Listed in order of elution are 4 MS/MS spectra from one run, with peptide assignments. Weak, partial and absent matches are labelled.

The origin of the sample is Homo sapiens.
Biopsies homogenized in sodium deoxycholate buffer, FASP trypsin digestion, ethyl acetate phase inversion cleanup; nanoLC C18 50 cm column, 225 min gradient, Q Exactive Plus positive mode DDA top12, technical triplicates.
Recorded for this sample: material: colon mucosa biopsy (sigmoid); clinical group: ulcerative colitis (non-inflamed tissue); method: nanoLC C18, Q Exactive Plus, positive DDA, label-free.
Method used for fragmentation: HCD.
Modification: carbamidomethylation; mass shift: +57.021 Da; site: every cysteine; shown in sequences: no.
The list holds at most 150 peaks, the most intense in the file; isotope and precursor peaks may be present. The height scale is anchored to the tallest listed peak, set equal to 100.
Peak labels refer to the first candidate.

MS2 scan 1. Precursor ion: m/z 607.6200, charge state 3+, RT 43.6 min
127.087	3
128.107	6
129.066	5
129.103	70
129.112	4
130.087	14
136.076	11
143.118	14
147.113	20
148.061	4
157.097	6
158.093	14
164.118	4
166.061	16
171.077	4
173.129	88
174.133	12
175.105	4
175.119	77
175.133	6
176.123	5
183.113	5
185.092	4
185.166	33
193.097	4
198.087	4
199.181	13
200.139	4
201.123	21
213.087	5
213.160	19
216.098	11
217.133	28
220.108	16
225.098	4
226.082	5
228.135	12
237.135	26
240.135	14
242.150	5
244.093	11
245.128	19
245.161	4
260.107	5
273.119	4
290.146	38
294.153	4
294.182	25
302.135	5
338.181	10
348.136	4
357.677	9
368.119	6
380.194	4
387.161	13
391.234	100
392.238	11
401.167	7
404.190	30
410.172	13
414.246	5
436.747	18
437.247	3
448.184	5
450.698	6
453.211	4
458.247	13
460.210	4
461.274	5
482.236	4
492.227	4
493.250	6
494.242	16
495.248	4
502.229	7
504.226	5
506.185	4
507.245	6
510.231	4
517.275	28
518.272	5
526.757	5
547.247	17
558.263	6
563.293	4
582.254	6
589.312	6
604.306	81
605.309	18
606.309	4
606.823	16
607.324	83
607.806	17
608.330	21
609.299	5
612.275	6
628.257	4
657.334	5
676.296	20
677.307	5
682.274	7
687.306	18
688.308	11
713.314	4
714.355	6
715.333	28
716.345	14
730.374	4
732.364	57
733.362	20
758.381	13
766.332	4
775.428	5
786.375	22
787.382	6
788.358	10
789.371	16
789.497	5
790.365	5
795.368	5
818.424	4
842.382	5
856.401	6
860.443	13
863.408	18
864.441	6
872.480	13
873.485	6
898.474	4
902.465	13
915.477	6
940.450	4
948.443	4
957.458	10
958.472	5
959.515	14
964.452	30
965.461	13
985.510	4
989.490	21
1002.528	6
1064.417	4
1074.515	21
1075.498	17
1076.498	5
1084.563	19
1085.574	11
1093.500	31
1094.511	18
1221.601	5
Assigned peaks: 158.093 y(1)-NH3, 175.119 y(1), 176.123 y(1) 13C, 200.139 a(3), 228.135 b(3), 273.119 y(2)-NH3, 290.146 y(2), 338.181 b(4)-H2O, 357.677 y(6)-H2O++, 387.161 y(3)-NH3, 404.190 y(3), 448.184 internal TMQS, 453.211 b(5)-H2O, 517.275 y(4), 547.247 y(9)++, 582.254 b(6)-H2O, 604.306 y(5), 605.309 y(5) 13C, 606.309 y(5) 13C2, 714.355 y(6)-H2O, 715.333 y(6)-NH3, 732.364 y(6), 733.362 y(6) 13C, 788.358 y(13)-H2O++, 863.408 y(7), 964.452 y(8), 965.461 y(8) 13C, 1093.500 y(9), 1094.511 y(9) 13C, 1221.601 y(10)
Proposed peptide: GGIQN[+0.9840]EKETMQSLNDR
P(correct): 65%
Could also be: GGIQ[+0.9840]NEKETMQSLNDR - 20%; GGIQNEKETMQSLNDR as its M+1 isotope - 10%
Protein's organism: Homo sapiens

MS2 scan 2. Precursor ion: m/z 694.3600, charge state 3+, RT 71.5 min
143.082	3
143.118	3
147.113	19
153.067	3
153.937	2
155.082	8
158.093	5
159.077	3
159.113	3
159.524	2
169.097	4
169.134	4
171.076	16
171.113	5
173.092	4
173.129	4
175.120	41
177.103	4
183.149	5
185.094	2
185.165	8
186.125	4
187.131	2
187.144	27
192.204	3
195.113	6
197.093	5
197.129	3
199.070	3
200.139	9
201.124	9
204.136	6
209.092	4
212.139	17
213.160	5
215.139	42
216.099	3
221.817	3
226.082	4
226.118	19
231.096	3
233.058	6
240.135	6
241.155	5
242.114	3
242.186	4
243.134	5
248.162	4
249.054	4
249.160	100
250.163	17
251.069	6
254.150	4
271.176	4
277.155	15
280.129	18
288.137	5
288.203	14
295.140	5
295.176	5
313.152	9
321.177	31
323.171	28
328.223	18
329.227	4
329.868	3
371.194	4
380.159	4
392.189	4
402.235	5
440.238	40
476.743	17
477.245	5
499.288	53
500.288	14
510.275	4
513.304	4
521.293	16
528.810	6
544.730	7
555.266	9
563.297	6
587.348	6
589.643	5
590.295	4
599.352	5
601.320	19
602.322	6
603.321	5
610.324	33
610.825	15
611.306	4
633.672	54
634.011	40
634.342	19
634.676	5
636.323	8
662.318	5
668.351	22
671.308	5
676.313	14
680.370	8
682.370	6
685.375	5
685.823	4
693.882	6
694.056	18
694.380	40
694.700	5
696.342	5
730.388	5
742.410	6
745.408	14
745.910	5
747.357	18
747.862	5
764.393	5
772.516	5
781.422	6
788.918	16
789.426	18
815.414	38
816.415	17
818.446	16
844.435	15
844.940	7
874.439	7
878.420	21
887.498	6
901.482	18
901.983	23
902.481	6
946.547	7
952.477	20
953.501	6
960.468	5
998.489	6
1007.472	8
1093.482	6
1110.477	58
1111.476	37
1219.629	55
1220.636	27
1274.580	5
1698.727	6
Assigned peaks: 155.082 a(2), 158.093 y(1)-NH3, 175.120 y(1), 271.176 internal AAK, 280.129 b(3), 295.140 internal PQS-H2O, 313.152 internal PQS, 323.171 internal PPQ, 440.238 y(3), 476.743 y(7)++, 477.245 y(7)++ 13C, 555.266 y(4), 601.320 y(10)-H2O++, 610.324 y(10)++, 610.825 y(10)++ 13C, 633.672 y(17)+++, 634.011 y(17)+++ 13C, 634.342 y(17)+++ 13C2, 634.676 y(17)+++ 13C3, 668.351 y(5), 745.408 y(13)++, 745.910 y(13)++ 13C, 788.918 y(14)++, 789.426 y(14)++ 13C, 815.414 y(6), 816.415 y(6) 13C, 844.435 b(9)-H2O, 901.482 y(16)++, 901.983 y(16)++ 13C, 902.481 y(16)++ 13C2, 952.477 y(7), 1219.629 y(10), 1220.636 y(10) 13C
Proposed peptide: [-17.0265]-QAPPQSAAKPGLHFIDQHR
P(correct): 99%
Could also be: none in contention
Modifications: cyclisation to pyroglutamate on the N-terminus
Matched intensity: 38%
Protein's organism: Homo sapiens

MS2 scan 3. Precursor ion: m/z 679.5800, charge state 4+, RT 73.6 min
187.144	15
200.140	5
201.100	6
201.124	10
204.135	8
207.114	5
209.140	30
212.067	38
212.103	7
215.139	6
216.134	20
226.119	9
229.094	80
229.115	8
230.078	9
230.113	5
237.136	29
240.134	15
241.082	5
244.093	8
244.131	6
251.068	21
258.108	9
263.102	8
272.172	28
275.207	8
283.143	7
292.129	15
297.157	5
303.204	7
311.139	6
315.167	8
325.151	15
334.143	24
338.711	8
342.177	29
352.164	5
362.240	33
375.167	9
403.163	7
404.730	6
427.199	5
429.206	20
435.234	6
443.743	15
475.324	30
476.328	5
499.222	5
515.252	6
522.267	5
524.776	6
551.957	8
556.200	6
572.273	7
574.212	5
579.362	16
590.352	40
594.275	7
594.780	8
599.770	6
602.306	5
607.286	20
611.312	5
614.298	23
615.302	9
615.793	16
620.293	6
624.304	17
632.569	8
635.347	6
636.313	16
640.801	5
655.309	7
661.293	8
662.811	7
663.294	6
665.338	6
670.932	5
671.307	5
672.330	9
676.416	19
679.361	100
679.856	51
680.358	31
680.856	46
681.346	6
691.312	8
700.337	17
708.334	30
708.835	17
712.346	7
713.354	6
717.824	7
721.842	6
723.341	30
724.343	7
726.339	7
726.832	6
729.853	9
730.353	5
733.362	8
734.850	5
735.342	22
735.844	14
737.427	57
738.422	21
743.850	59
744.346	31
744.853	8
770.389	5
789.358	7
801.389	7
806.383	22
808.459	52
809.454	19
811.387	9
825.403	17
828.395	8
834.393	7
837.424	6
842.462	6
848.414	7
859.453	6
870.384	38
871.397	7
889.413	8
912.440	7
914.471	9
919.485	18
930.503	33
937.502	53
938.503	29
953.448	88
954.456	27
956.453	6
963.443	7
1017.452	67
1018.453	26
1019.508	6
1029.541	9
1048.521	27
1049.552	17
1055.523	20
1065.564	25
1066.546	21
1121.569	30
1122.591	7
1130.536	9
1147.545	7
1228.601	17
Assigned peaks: 275.207 y(2), 292.129 internal GAY, 334.143 internal AFD, 362.240 y(3), 404.730 y(7)++, 475.324 y(4), 476.328 y(4) 13C, 515.252 b(9)++, 524.776 y(9)-NH3++, 572.273 b(5), 590.352 y(5), 615.793 b(11)++, 671.307 b(12)-NH3++, 672.330 y(18)+++, 700.337 b(6), 708.334 b(13)++, 708.835 b(13)++ 13C, 734.850 b(14)-H2O++, 735.342 b(14)-NH3++, 735.844 b(14)-NH3++ 13C, 737.427 y(6), 743.850 b(14)++, 744.346 b(14)++ 13C, 744.853 b(14)++ 13C2, 801.389 b(7), 808.459 y(7), 889.413 b(16)++, 914.471 b(8), 919.485 y(8)-H2O, 937.502 y(8), 938.503 y(8) 13C, 1048.521 y(9)-NH3, 1065.564 y(9)
Proposed peptide: GDDRKQTIDNSQGAYQEAFDISKK as its M+1 isotope
P(correct): 85%
Could also be: none in contention
Modifications: none
Matched intensity: 29%
Protein's organism: Homo sapiens

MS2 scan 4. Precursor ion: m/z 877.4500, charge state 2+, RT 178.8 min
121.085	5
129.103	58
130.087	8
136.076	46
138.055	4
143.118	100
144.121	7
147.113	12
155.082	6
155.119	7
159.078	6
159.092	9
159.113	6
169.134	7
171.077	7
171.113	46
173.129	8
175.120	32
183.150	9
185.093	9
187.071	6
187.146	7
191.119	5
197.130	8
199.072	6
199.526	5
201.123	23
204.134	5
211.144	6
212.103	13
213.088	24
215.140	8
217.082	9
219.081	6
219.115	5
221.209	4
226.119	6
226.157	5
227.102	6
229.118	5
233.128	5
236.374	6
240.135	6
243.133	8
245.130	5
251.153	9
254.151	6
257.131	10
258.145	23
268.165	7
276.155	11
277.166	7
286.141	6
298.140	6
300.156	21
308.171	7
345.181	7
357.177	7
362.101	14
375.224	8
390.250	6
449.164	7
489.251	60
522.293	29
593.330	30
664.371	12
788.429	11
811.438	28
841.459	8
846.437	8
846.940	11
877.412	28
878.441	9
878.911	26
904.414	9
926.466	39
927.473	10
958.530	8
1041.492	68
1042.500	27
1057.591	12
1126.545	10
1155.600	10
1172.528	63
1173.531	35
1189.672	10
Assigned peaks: 129.103 y(1)-H2O, 130.087 y(1)-NH3, 147.113 y(1), 171.077 b(1), 258.145 y(2)-H2O, 276.155 y(2), 362.101 internal MDD, 375.224 y(3), 449.164 internal DDFA, 522.293 y(4), 593.330 y(5), 664.371 y(6), 811.438 y(7), 926.466 y(8), 927.473 y(8) 13C, 1041.492 y(9), 1042.500 y(9) 13C, 1172.528 y(10), 1173.531 y(10) 13C
Proposed peptide: [+42.0106]-QLKAVMDDFAAFVEK
P(correct): 99%
Could also be: none in contention
Modifications: acetylation on the N-terminus
Matched intensity: 37%
Protein's organism: Homo sapiens